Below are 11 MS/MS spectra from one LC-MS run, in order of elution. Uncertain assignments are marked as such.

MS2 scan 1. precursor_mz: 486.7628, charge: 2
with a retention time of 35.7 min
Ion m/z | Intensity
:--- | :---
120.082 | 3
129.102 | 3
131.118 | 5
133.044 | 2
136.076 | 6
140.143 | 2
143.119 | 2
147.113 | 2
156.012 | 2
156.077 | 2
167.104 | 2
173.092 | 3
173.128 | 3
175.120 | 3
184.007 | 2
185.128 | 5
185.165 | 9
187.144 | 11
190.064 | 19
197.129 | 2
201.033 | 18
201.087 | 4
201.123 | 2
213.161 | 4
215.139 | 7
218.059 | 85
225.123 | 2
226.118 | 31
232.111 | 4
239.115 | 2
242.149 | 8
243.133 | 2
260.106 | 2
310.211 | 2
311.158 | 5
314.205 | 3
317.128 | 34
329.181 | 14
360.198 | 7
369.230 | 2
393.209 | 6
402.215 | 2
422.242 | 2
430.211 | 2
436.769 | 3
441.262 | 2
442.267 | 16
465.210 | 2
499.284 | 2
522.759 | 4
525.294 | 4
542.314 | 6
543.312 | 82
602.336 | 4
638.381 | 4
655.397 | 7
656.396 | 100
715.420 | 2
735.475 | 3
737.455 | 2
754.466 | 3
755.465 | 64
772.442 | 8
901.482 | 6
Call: GC[Carbamidomethyl]VITISGR[Label:13C(6)15N(4)] (confidence 99%)
Fragment matches: [(656.40, "y6+"), (218.06, "b2+"), (543.31, "y5+"), (755.47, "y7+"), (317.13, "b3+"), (190.06, "a2+"), (442.27, "y4+"), (329.18, "y3+"), (187.14, "internal IT-CO"), (185.17, "internal VI-CO"), (242.15, "y2+"), (215.14, "internal IT"), (185.13, "y1+"), (232.11, "internal C[Carbamidomethyl]V-CO"), (638.38, "y6-H2O+"), (213.16, "internal VI"), (314.21, "internal VIT"), (173.13, "internal IS-CO"), (430.21, "b4+"), (260.11, "internal C[Carbamidomethyl]V"), (737.46, "y7-H2O+"), (225.12, "y2-NH3+"), (133.04, "Imm-C(cam)"), (402.22, "a4+"), (197.13, "internal IT-H2O"), (201.12, "internal IS"), (369.23, "y7-H2O++")]

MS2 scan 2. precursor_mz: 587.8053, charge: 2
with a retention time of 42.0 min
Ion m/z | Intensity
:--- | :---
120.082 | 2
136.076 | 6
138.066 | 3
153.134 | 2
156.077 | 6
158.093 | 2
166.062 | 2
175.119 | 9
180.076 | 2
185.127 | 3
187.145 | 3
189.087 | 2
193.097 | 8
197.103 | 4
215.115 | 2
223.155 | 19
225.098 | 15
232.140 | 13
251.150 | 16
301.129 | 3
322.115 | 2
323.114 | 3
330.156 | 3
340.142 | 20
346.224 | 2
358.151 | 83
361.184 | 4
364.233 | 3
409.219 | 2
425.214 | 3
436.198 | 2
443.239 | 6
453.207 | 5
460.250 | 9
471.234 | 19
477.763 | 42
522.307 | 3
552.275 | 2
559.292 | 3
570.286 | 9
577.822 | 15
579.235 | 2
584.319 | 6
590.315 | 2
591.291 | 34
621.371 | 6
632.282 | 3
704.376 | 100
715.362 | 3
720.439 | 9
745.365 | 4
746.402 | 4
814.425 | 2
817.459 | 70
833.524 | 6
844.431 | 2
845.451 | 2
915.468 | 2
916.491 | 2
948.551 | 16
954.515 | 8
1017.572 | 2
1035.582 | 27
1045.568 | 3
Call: GYHIIMVEGR (confidence 99%)
Fragment matches: [(704.38, "y6+"), (358.15, "b3+"), (817.46, "y7+"), (477.76, "y8++"), (591.29, "y5+"), (340.14, "b3-H2O+"), (223.16, "internal HI-CO"), (471.23, "b4+"), (251.15, "internal HI"), (232.14, "y2+"), (460.25, "y4+"), (175.12, "y1+"), (954.52, "y8+"), (193.10, "a2+"), (584.32, "b5+"), (443.24, "a4+"), (136.08, "Imm-Y"), (361.18, "y3+"), (330.16, "a3+"), (364.23, "internal HII"), (301.13, "internal YH"), (559.29, "y9++"), (715.36, "b6+"), (158.09, "y1-NH3+"), (215.12, "y2-NH3+"), (814.43, "b7+")]

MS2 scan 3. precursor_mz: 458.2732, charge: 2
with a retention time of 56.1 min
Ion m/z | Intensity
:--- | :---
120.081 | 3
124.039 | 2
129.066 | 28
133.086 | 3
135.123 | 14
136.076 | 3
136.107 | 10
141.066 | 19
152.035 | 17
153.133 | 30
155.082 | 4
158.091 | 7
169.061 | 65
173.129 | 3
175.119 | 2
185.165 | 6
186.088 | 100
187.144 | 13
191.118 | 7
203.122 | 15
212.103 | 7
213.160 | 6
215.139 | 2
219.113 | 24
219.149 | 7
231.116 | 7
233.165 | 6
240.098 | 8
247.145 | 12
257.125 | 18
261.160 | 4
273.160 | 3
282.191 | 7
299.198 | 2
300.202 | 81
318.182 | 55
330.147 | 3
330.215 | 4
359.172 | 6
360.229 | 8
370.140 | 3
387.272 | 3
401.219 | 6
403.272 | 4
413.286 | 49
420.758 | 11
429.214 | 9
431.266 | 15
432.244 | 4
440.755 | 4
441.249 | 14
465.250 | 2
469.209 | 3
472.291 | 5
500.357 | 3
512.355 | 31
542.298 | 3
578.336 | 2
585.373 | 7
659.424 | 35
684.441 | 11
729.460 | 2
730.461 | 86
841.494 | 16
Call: GQAFVIFK[Label:13C(6)] (confidence 99%)
Fragment matches: [(186.09, "b2+"), (730.46, "y6+"), (300.20, "y2+"), (169.06, "b2-NH3+"), (318.18, "internal AFV"), (413.29, "y3+"), (659.42, "y5+"), (512.36, "y4+"), (153.13, "y1+"), (219.11, "internal AF"), (257.13, "b3+"), (841.49, "y7-NH3+"), (431.27, "internal AFVI"), (135.12, "y1-H2O+"), (247.15, "internal FV"), (136.11, "y1-NH3+"), (360.23, "internal FVI"), (240.10, "b3-NH3+"), (282.19, "y2-H2O+"), (191.12, "internal AF-CO"), (219.15, "internal FV-CO"), (158.09, "a2+"), (185.17, "internal VI-CO"), (213.16, "internal VI"), (233.17, "internal IF-CO"), (261.16, "internal IF"), (330.22, "y5++"), (120.08, "Imm-F")]

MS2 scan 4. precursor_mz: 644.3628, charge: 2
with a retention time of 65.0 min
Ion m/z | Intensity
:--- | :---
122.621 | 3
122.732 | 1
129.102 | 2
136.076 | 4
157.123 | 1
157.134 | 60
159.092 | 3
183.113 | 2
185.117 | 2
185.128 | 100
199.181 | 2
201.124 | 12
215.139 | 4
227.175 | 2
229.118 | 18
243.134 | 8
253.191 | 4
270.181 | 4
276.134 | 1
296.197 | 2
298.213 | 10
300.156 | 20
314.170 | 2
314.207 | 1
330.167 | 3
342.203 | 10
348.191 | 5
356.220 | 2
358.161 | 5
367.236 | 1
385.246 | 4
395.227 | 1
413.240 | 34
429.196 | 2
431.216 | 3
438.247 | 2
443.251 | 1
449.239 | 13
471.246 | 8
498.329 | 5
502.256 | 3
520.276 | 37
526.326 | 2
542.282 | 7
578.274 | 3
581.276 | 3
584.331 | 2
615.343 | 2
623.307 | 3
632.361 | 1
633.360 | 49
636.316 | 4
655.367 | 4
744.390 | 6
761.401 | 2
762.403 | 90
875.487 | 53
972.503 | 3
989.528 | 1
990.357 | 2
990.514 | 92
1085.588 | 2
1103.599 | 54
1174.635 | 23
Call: LALDIEIATYR[Label:13C(6)15N(4)] (confidence 80%); else LALDLEIATYR[Label:13C(6)15N(4)] (confidence 20%)
The I/L forms fit the peaks equally well.
Fragment matches for the leading candidate: [(185.13, "b2+"), (990.51, "y8+"), (762.40, "y6+"), (157.13, "a2+"), (1103.60, "b10+"), (875.49, "y7+"), (633.36, "y5+"), (520.28, "y4+"), (413.24, "b4+"), (1174.64, "y10+"), (300.16, "internal ALD"), (229.12, "internal LD"), (449.24, "y3+"), (201.12, "internal LD-CO"), (342.20, "internal LDI"), (298.21, "b3+"), (471.25, "internal LDIE"), (243.13, "internal IE"), (744.39, "y6-H2O+"), (358.16, "internal DIE"), (348.19, "y2+"), (498.33, "a5+"), (655.37, "b6+"), (136.08, "Imm-Y"), (385.25, "a4+"), (215.14, "internal IE-CO"), (972.50, "y8-H2O+"), (526.33, "b5+"), (1085.59, "b10-H2O+"), (438.25, "y7++"), (615.34, "y5-H2O+"), (356.22, "internal IEI"), (314.17, "internal EIA"), (395.23, "b4-H2O+")]

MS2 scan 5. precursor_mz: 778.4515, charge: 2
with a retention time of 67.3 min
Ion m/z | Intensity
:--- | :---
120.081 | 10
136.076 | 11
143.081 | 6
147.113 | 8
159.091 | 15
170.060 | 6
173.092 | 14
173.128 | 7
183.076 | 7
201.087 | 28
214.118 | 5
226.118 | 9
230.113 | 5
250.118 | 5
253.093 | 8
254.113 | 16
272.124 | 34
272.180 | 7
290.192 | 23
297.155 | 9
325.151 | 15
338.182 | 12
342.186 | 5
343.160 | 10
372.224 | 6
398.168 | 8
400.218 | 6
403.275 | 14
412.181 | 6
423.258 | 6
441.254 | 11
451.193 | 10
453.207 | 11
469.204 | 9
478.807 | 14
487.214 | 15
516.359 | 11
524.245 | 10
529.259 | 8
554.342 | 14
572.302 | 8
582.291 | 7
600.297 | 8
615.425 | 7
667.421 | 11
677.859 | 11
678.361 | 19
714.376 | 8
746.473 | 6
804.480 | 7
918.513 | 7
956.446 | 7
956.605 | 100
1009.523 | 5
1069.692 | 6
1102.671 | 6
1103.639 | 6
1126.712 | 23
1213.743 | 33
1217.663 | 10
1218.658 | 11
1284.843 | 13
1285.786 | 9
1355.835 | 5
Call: EAAASGLPLMVIIHK[Label:13C(6)] (confidence 99%)
Fragment matches: [(956.61, "y8+"), (272.12, "b3+"), (1213.74, "y11+"), (201.09, "b2+"), (1126.71, "y10+"), (290.19, "y2+"), (254.11, "b3-H2O+"), (325.15, "b4-H2O+"), (487.21, "b6+"), (173.09, "a2+"), (554.34, "internal PLMVI"), (478.81, "y8++"), (403.28, "y3+"), (516.36, "y4+"), (667.42, "internal PLMVII"), (441.25, "internal PLMV"), (343.16, "b4+"), (469.20, "b6-H2O+"), (600.30, "b7+"), (572.30, "a7+"), (272.18, "y2-H2O+"), (183.08, "b2-H2O+"), (615.43, "y5+"), (582.29, "b7-H2O+"), (746.47, "y6+"), (412.18, "b5-H2O+"), (143.08, "internal AA"), (1069.69, "y9+"), (230.11, "internal AAS"), (342.19, "internal PLM"), (214.12, "internal AAA")]

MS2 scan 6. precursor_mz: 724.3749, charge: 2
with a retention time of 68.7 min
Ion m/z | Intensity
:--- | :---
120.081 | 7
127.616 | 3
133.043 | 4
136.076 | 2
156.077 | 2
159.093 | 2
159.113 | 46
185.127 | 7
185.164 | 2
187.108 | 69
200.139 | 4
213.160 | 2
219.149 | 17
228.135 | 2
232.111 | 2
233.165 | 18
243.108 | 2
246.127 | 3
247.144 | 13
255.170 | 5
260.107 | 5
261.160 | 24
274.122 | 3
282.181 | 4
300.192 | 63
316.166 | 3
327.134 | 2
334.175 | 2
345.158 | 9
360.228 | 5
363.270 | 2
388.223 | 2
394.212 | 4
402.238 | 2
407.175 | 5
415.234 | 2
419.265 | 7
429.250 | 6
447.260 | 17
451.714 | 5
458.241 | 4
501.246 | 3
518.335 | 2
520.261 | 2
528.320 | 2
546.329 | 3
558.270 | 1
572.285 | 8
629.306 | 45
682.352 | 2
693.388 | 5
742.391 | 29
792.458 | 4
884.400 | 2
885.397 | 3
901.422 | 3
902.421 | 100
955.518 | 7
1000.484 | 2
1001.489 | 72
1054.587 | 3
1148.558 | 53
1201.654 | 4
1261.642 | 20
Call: SVLFVC[Carbamidomethyl]LGNIC[Carbamidomethyl]R[Label:13C(6)15N(4)] (confidence 99%)
Fragment matches: [(902.42, "y7+"), (1001.49, "y8+"), (187.11, "b2+"), (300.19, "b3+"), (1148.56, "y9+"), (159.11, "a2+"), (629.31, "y5+"), (742.39, "y6+"), (261.16, "internal LF"), (1261.64, "y10+"), (233.17, "internal LF-CO"), (447.26, "b4+"), (219.15, "internal FV-CO"), (247.14, "internal FV"), (345.16, "y2+"), (572.29, "y4+"), (419.27, "a4+"), (120.08, "Imm-F"), (185.13, "y1+"), (429.25, "b4-H2O+"), (360.23, "internal VLF"), (451.71, "y7++"), (407.18, "internal FVC[Carbamidomethyl]"), (260.11, "internal VC[Carbamidomethyl]"), (458.24, "y3+"), (200.14, "internal NI-CO"), (282.18, "b3-H2O+"), (133.04, "Imm-C(cam)"), (546.33, "b5+"), (885.40, "y7-NH3+"), (246.13, "internal C[Carbamidomethyl]L-CO"), (501.25, "y8++"), (274.12, "internal C[Carbamidomethyl]L"), (518.34, "a5+"), (213.16, "internal VL"), (520.26, "internal LFVC[Carbamidomethyl]"), (528.32, "b5-H2O+"), (232.11, "internal VC[Carbamidomethyl]-CO"), (228.14, "internal NI"), (185.16, "internal VL-CO")]

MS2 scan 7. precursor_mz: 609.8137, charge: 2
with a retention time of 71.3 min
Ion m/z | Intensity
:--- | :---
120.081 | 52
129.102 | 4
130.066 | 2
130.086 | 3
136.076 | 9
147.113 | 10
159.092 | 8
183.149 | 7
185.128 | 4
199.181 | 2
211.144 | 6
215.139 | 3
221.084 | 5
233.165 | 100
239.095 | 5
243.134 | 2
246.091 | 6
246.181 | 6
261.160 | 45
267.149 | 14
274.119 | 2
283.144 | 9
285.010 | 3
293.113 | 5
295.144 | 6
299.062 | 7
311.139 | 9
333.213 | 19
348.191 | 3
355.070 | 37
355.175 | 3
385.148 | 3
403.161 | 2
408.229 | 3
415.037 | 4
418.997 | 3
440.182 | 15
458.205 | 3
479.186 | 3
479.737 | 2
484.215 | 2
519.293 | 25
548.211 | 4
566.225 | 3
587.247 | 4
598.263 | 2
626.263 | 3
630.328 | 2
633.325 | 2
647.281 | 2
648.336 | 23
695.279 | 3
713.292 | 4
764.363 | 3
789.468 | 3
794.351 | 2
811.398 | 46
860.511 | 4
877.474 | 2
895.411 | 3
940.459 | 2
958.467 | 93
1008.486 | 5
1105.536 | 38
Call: IFFYEWSVK (confidence 99%)
Fragment matches: [(233.17, "a2+"), (958.47, "y7+"), (120.08, "Imm-F"), (811.40, "y6+"), (261.16, "b2+"), (1105.54, "y8+"), (519.29, "y4+"), (648.34, "y5+"), (333.21, "y3+"), (440.18, "internal FYE"), (267.15, "internal FF-CO"), (147.11, "y1+"), (311.14, "internal FY"), (283.14, "internal FY-CO"), (136.08, "Imm-Y"), (159.09, "Imm-W"), (246.18, "y2+"), (295.14, "internal FF"), (293.11, "internal YE"), (587.25, "internal FFYE"), (129.10, "y1-H2O+"), (626.26, "internal FYEW"), (479.19, "internal YEW"), (566.23, "internal YEWS"), (130.09, "y1-NH3+"), (458.21, "internal FFY"), (408.23, "b3+"), (385.15, "internal EWS-H2O"), (403.16, "internal EWS"), (274.12, "internal WS"), (630.33, "y5-H2O+"), (940.46, "y7-H2O+"), (479.74, "y7++")]

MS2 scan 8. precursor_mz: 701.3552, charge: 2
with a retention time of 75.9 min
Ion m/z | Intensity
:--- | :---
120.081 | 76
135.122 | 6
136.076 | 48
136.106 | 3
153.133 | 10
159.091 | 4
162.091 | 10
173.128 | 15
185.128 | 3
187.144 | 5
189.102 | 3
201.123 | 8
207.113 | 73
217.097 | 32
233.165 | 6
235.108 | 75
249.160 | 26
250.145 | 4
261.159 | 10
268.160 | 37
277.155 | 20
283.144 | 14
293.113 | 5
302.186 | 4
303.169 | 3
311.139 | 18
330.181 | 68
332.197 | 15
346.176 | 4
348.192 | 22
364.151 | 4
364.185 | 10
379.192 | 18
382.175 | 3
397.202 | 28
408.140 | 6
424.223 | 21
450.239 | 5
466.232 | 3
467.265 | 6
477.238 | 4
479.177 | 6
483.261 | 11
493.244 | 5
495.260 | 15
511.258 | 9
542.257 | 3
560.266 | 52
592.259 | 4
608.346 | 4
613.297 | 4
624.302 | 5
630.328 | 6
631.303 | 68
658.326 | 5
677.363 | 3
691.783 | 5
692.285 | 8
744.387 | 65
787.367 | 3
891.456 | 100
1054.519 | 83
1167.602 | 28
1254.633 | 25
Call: FSLYFLAYEDK[Label:13C(6)] (confidence 99%)
Fragment matches: [(891.46, "y7+"), (1054.52, "y8+"), (120.08, "Imm-F"), (235.11, "b2+"), (207.11, "a2+"), (330.18, "b3-H2O+"), (631.30, "y5+"), (744.39, "y6+"), (560.27, "y4+"), (136.08, "Imm-Y"), (268.16, "y2+"), (217.10, "b2-H2O+"), (1167.60, "y9+"), (397.20, "y3+"), (249.16, "internal LY-CO"), (1254.63, "y10+"), (348.19, "b3+"), (424.22, "internal LYF"), (277.16, "internal LY"), (311.14, "internal YF"), (379.19, "y3-H2O+"), (173.13, "internal SL-CO"), (495.26, "internal YFLA"), (332.20, "internal FLA"), (283.14, "internal YF-CO"), (483.26, "a4+"), (153.13, "y1+"), (261.16, "internal FL"), (364.19, "y6-NH3++"), (511.26, "b4+"), (201.12, "internal SL"), (408.14, "internal YED"), (630.33, "a5+"), (135.12, "y1-H2O+"), (233.17, "internal FL-CO"), (479.18, "internal AYED"), (493.24, "b4-H2O+"), (658.33, "b5+"), (293.11, "internal YE"), (477.24, "internal LAYE"), (613.30, "y5-H2O+"), (364.15, "internal AYE"), (250.15, "y2-H2O+"), (542.26, "y4-H2O+"), (136.11, "y1-NH3+"), (185.13, "internal LA")]

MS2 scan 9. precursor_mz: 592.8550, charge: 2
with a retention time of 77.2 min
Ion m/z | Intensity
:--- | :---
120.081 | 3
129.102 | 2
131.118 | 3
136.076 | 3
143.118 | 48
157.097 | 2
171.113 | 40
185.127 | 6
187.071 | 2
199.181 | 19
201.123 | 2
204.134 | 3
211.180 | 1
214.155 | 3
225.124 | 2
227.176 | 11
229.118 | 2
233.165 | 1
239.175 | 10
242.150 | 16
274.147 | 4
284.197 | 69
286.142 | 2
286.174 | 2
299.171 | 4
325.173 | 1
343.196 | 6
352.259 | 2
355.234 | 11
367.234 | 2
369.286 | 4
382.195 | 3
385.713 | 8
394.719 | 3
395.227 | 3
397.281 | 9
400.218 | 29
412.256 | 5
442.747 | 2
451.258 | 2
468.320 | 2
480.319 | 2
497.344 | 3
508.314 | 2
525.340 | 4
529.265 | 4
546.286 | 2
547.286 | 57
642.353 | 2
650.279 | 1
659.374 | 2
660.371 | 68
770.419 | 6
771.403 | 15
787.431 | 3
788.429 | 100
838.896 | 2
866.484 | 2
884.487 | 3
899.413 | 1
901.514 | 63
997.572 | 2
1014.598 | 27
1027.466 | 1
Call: GILLQLFGGTR[Label:13C(6)15N(4)] (confidence 99%)
Fragment matches: [(788.43, "y7+"), (284.20, "b3+"), (660.37, "y6+"), (901.51, "y8+"), (547.29, "y5+"), (143.12, "a2+"), (171.11, "b2+"), (400.22, "y4+"), (1014.60, "y9+"), (199.18, "internal IL-CO"), (242.15, "internal LQ"), (771.40, "y7-NH3+"), (355.23, "internal LLQ"), (227.18, "internal IL"), (397.28, "b4+"), (385.71, "y7-H2O++"), (185.13, "y1+"), (343.20, "y3+"), (770.42, "y7-H2O+"), (369.29, "a4+"), (525.34, "b5+"), (274.15, "y5++"), (394.72, "y7++"), (214.16, "internal LQ-CO"), (884.49, "y8-NH3+"), (497.34, "a5+"), (120.08, "Imm-F"), (451.26, "y8++"), (286.17, "y2+"), (508.31, "b5-NH3+"), (468.32, "internal ILLQ"), (997.57, "y9-NH3+"), (442.75, "y8-NH3++")]

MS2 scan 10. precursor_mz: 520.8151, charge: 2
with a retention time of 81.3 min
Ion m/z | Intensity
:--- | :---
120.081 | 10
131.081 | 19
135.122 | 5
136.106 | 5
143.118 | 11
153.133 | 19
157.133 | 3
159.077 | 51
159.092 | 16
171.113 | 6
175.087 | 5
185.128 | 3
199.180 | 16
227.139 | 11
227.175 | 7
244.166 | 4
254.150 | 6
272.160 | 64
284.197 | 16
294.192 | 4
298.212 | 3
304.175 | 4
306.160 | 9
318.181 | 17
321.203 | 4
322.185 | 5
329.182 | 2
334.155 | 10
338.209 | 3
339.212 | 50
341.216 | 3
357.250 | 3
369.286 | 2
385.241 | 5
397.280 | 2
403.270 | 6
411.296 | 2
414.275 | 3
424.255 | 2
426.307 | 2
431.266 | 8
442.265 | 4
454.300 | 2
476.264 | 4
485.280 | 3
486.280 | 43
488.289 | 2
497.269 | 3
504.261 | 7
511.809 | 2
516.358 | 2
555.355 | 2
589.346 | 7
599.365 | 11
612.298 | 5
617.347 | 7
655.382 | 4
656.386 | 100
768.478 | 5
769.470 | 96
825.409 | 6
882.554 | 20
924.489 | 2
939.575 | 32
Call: TGLLGIFWK[Label:13C(6)] (confidence 99%)
Fragment matches: [(656.39, "y5+"), (769.47, "y6+"), (272.16, "b3+"), (159.08, "b2+"), (339.21, "y2+"), (486.28, "y3+"), (939.58, "y8+"), (882.55, "y7+"), (131.08, "a2+"), (153.13, "y1+"), (318.18, "internal GIF"), (199.18, "internal LL-CO"), (159.09, "Imm-W"), (284.20, "internal GLL"), (143.12, "internal GL-CO"), (599.37, "y4+"), (120.08, "Imm-F"), (334.16, "internal FW"), (306.16, "internal FW-CO"), (431.27, "internal LGIF"), (504.26, "internal GIFW"), (227.18, "internal LL"), (171.11, "internal GL"), (254.15, "b3-H2O+"), (322.19, "y2-NH3+"), (135.12, "y1-H2O+"), (385.24, "b4+"), (136.11, "y1-NH3+"), (442.27, "b5+"), (244.17, "a3+"), (321.20, "y2-H2O+"), (357.25, "a4+"), (414.28, "a5+"), (341.22, "internal GLLG"), (511.81, "precursor-H2O++"), (424.26, "b5-H2O+"), (397.28, "internal LLGI"), (555.36, "b6+")]

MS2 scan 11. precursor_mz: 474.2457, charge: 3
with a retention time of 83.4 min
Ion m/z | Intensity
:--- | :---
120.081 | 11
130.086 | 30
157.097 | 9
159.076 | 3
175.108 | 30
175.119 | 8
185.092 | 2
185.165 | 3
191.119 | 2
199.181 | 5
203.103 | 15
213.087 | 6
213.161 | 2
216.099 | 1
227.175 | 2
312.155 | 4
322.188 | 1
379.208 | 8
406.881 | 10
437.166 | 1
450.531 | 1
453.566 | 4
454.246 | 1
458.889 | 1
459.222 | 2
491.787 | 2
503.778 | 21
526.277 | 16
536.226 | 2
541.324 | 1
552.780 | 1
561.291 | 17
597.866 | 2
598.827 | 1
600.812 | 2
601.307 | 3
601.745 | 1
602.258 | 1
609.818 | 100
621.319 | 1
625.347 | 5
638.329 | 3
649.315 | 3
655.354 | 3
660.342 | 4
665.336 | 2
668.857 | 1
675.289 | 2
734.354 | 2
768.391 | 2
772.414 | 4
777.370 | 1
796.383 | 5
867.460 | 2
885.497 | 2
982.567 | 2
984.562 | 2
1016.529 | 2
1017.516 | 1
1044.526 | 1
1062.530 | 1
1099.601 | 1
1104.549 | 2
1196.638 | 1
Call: TTPDVIFVFGFR, carrying a sodium ion in place of a proton (+21.982 Da) at an undetermined site (confidence 90%)
Fragment matches: [(609.82, "y10++"), (175.11, "a2+"), (561.29, "y9++"), (526.28, "y4+"), (203.10, "b2+"), (120.08, "Imm-F"), (406.88, "y10+++"), (379.21, "y3+"), (175.12, "y1+"), (625.35, "y5+"), (796.38, "b7+"), (772.41, "y6+"), (660.34, "y11++"), (649.32, "b6+"), (185.17, "internal VI-CO"), (601.31, "y10-NH3++"), (185.09, "b2-H2O+"), (768.39, "a7+"), (984.56, "y8+"), (600.81, "y10-H2O++"), (213.16, "internal VI"), (885.50, "y7+"), (1104.55, "y9-NH3+"), (536.23, "b5+"), (552.78, "y9-NH3++"), (322.19, "y2+"), (621.32, "a6+"), (437.17, "b4+")]

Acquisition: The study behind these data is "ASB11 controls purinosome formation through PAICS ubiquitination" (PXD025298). The biological source of the sample is Homo sapiens. SILAC-labelled (Arg10/Lys6 vs light) human kidney cells treated with 1 mM MG132 for 16 h; urea lysis, Lys-C/trypsin digestion, anti-K-ε-GG ubiquitin remnant enrichment, nanoLC-MS/MS on Orbitrap Elite. Experimental condition: material: kidney cells; treatment: proteasome inhibitor MG132; dose: 1 mM; time: 16 hours; medium: SILAC DMEM with 10% dialyzed fetal bovine serum; extract: K-ε-GG ubiquitin remnant peptide enrichment; method: SILAC (heavy Arg10/Lys6 vs light), Orbitrap Elite; silac mix: ASB11 overexpression (heavy) vs empty vector (light). Enzymatic digestion was performed using trypsin. The experiment used HCD for fragmentation.